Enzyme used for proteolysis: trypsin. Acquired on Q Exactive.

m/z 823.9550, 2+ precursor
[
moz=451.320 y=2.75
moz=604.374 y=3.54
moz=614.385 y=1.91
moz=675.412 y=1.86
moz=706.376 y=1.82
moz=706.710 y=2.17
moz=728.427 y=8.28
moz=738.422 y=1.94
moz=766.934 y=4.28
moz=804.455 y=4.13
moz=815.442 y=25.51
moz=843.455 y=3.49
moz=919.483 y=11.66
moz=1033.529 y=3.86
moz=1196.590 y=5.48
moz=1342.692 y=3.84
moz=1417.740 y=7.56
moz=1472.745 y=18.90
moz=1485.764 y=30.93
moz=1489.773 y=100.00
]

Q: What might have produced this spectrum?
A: NGK(+304.21)AEDNYK(+304.21) (confident)

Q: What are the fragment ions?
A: y(1) 451.320 | y(2) 614.385 | y(3) 728.427 | y(4) 843.455 | y(7)++ 738.422 | y(8)++ 766.934 | b(3) 604.374 | b(4) 675.412 | b(5) 804.455 | b(6) 919.483 | b(7) 1033.529 | b(8) 1196.590 | precursor-NH3++ 815.442

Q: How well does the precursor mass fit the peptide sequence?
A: Expected m/z 823.9533; deviation +2.0 ppm.

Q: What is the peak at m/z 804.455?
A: mz=804.455; ion=b(5); description=the first 5 residues (NGKAE), charge 1+